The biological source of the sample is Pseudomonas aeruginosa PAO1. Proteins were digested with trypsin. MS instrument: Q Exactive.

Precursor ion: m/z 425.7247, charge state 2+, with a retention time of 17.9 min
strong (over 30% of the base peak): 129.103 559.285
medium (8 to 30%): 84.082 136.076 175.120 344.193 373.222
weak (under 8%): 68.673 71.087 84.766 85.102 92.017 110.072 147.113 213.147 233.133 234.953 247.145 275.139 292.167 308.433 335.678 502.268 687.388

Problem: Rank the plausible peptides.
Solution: {"YKGEPTR": 0.99}

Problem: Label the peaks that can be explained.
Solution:
- 175.120: y1
- 373.222: y3
- 502.268: y4
- 559.285: y5
- 687.388: y6
- 344.193: y6++
- 292.167: b2
- 335.678: y6-NH3++
- 275.139: b2-NH3
- 84.082: immonium K-NH3
- 136.076: immonium Y